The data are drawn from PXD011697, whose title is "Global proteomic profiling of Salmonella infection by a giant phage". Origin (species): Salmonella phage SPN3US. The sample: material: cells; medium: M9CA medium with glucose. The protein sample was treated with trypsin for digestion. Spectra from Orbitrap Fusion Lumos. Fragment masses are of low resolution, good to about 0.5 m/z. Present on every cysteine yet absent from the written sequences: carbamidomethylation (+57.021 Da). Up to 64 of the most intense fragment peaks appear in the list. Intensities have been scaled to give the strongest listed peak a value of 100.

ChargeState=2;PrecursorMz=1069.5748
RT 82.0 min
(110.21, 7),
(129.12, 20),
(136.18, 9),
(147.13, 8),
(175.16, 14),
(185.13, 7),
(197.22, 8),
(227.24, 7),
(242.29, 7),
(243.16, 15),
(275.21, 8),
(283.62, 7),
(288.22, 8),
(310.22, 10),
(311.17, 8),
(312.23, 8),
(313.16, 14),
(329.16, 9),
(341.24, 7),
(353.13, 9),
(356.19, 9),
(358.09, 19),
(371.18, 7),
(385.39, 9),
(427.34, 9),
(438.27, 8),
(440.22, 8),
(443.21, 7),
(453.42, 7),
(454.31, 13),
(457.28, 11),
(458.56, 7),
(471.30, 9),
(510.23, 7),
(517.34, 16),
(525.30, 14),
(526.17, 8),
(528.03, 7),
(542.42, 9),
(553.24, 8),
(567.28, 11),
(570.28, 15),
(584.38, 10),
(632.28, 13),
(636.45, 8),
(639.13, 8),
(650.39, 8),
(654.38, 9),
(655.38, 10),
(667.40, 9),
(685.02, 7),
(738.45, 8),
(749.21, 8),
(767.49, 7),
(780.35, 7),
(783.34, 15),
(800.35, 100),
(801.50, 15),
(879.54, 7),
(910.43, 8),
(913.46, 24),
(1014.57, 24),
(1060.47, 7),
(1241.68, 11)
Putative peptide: VDNQLLTIQVTLPADNQQK, confident
Theoretical neutral mass: 2137.1379 Da
Precursor error: -1.3 ppm
Matched intensity: 47%
Precursor neutral mass: 2137.135 Da
Order not shown by the fragments: V1-N3, L6-I8, Q9-V10, P13-A14, N16-Q17
Assigned peaks: 129.12 (y1-18); 147.13 (y1); 197.22 (b2-18); 275.21 (y2); 312.23 (b3-17); 329.16 (b3); 440.22 (b4-17); 457.28 (b4); 517.34 (y4); 553.24 (b5-17); 570.28 (b5); 632.28 (y5); 655.38 (a6); 767.49 (b7-17); 783.34 (y7-17); 800.35 (y7); 801.50 (y7 13C); 879.54 (b8-18); 913.46 (y8); 1014.57 (y9); 1241.68 (y11)